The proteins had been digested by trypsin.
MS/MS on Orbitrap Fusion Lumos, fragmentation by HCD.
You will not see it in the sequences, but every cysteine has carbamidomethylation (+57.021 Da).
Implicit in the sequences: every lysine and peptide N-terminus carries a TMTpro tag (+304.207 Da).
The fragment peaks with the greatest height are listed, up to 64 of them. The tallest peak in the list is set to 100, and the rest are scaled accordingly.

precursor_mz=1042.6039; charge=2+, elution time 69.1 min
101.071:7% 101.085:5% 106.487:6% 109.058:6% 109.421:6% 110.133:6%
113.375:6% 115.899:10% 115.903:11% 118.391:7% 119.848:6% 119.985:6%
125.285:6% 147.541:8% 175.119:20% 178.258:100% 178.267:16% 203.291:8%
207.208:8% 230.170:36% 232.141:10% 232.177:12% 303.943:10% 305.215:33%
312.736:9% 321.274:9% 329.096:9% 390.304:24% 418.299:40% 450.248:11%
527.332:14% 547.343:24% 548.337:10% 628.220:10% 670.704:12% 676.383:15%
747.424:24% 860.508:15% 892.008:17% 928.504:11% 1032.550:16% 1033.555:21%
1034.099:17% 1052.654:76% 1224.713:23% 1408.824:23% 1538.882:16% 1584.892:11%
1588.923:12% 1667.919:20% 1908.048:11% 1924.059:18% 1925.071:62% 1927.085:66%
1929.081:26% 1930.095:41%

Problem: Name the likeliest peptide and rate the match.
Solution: {"IEEALGDKAVFAGR": "99%"}

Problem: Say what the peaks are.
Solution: {"y1": 175.119, "y2": 232.141, "tag ion": 305.215, "a1": 390.304, "b1": 418.299, "y4": 450.248, "b2": 547.343, "b3": 676.383, "b4": 747.424, "b5": 860.508, "b7": 1032.550, "b7 isotope": 1033.555, "precursor-NH3++": 1034.099, "y7": 1052.654, "y9": 1224.713, "y11": 1408.824}

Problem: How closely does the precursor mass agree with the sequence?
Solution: Compared with the calculated m/z (1042.6034), the error amounts to +0.5 ppm.